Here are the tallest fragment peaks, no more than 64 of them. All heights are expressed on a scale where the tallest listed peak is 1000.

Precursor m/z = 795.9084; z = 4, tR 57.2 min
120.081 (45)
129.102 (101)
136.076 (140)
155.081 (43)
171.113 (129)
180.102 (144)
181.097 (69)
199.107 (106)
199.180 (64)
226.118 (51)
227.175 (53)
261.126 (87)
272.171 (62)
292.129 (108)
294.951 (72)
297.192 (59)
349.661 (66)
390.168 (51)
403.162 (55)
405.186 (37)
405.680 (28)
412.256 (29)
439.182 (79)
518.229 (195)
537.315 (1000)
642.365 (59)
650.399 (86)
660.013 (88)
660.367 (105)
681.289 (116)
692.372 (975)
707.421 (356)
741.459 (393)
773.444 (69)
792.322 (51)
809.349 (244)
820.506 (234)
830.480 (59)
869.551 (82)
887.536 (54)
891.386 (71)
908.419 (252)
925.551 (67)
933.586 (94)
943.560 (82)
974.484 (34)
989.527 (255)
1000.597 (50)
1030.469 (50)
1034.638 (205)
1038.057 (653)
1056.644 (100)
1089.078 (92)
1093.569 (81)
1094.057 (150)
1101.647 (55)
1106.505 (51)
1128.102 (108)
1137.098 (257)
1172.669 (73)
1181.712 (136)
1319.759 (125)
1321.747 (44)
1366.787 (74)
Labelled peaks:
mz,ion
741.459,y7
869.551,y8
1000.597,y9
1101.647,y10
1172.669,y11
1319.759,y12
660.367,y12++
989.527,y18++
660.013,y18+++
1038.057,y19++
692.372,y19+++
1137.098,y21++
261.126,b2
390.168,b3
518.229,b4
681.289,b5
809.349,b6
908.419,b7
1106.505,b9
1128.102,y21-H2O++
792.322,b6-NH3
891.386,b7-NH3
171.113,internal-AV
181.097,internal-PT-H2O
199.107,internal-PT
292.129,internal-QY
439.182,internal-PPED
120.081,F immonium
136.076,Y immonium
Match: LM[Oxidation]EQYQVPTPPEDFAVFATMKPSIVAVR
Assignment confidence: secure
Elemental formula: C145H226N34O42S2; Calculated mass: 3179.6035 Da; Mass error: +0.3 ppm; Explained intensity: 56%; Bond coverage: 14 of 27; Taxon: Homo sapiens; Residues whose order the peaks leave open: L1-M2, P8-T9, P11-V16, P22-R28

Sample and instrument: Origin (species): Homo sapiens. The proteins underwent trypsin digestion. Precursor fragmentation: HCD.